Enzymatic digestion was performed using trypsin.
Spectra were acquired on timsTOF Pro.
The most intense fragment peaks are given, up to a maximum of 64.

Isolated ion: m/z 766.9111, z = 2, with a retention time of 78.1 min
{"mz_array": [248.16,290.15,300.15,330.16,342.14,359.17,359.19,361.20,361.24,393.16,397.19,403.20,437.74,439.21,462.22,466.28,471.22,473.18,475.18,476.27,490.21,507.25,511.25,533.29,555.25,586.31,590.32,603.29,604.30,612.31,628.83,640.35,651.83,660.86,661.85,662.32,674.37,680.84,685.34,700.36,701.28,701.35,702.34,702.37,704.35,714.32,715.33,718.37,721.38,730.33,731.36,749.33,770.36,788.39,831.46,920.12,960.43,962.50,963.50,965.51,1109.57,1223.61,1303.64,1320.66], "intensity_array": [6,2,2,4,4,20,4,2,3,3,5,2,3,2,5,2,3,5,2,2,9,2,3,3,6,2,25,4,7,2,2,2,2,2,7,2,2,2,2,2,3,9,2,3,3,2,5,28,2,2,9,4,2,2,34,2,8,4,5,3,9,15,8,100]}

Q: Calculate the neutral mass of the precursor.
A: Neutral mass = 2 × (m/z − 1.00728) = 1531.808 Da.

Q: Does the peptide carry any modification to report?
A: The answer is no.

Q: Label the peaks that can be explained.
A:
ion	m/z
y2	248.16
y3	361.24
int(NFM)	393.16
y4	476.27
int(PNFM)	490.21
y5	533.29
y6	590.32
y11-H2O++	603.29
y11++	612.31
y12-H2O++	651.83
a6	674.37
b6-NH3	685.34
y7-H2O	700.36
y7-NH3	701.35
b6	702.37
y7	718.37
int(PNFMIQ)	731.36
y8	831.46
y9	962.50
y9 isotope	963.50
y10	1109.57
y11	1223.61
y12-NH3	1303.64
y12	1320.66

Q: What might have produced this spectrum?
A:
#1 VIPNFMIQGGDITK | 99%